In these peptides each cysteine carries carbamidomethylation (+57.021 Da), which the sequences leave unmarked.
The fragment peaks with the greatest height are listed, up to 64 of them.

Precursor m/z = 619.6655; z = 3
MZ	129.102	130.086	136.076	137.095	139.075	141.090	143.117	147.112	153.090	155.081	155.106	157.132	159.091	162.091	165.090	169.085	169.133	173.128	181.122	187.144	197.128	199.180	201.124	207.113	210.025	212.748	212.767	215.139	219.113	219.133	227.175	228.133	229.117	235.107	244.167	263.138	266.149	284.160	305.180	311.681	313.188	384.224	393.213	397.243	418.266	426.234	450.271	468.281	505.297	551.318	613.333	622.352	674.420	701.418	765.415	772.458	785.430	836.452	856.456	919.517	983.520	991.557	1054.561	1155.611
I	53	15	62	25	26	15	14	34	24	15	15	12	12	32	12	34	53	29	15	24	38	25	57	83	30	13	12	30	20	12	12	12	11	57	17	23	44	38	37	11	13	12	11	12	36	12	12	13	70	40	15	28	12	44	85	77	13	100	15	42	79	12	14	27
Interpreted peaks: y1-H2O = 129.102 | y1-NH3 = 130.086 | y1 = 147.112 | y4-NH3(2+) = 201.124 | a2 = 207.113 | b2 = 235.107 | int SPV-H2O = 266.149 | int SPV = 284.160 | y3 = 305.180 | int PVSI = 397.243 | y4 = 418.266 | int PVSIA = 468.281 | y5 = 505.297 | b6-H2O = 613.333 | y7-CH4SO = 701.418 | y7 = 765.415 | y8-CH4SO = 772.458 | y8 = 836.452 | b9-H2O = 856.456 | y9-CH4SO = 919.517 | y9 = 983.520 | y10 = 1054.561 | y11 = 1155.611
Proposed peptides: {"FSPVSIATAFAM[Oxidation]LSLGTK": "almost certain, 99%"}
PTMs: oxidation on M12
Calculated mass: 1855.9754 Da
Error: -0.4 ppm
Explained intensity: 55%
Backbone bonds with an ion: 10 of 17
Observed mass: 1855.975 Da
Order taken from the database: F1-S2, P3-A7, M12-L13, G16-T17

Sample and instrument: The sample derives from Homo sapiens. Sample conditions: material: lung tissue; clinical group: adjacent non-malignant lung tissue; method: nanoLC-MS/MS, Q Exactive Plus, data-dependent, label-free. Fragmentation used: HCD.